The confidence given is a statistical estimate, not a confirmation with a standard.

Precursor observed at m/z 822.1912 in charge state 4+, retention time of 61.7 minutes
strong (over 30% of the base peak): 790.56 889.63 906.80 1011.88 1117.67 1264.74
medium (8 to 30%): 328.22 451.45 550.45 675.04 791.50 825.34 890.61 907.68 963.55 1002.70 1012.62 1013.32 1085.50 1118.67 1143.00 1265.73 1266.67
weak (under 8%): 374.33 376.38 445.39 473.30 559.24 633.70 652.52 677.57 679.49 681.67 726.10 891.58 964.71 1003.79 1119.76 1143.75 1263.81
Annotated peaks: y1 451.45, y2 550.45, y3 679.49, y8^2+ 652.52, y9^2+ 726.10, y11^2+ 825.34, y12^2+ 906.80, y14^2+ 1011.88, y14^3+ 675.04, y15^2+ 1085.50, y16^2+ 1143.00, b1 376.38, b4 677.57, b5 790.56, b6 889.63, b6^2+ 445.39, b7 1002.70, b8 1117.67, b9 1264.74, b5 M+1 791.50, b6 M+1 890.61, b7 M+1 1003.79, b8 M+1 1118.67, b9 M+1 1265.73
Best candidate: (+304.21)-AEDGIVLDFPLYPTFPQDFHEVK(+304.21)
Estimated confidence: probable, 90%
PTMs: an iTRAQ 8-plex tag on the N-terminus and an iTRAQ 8-plex tag on K23 | Calculated mass: 3284.7219 Da | Mass error: +4.2 ppm | Share of listed intensity explained: 79% | Precursor neutral mass: 3284.736 Da

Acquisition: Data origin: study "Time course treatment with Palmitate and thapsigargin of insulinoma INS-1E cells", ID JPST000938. The origin of the sample is Rattus rattus. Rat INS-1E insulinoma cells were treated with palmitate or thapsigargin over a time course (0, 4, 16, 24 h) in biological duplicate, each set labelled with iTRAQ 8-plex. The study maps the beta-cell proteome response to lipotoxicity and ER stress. Recorded for this sample: material: INS-1E insulinoma cells; strain: INS-1E. The digest was prepared with trypsin. Note that the data were acquired on LTQ Orbitrap Velos with CID fragmentation. Expect fragment mass errors of up to 0.5 m/z.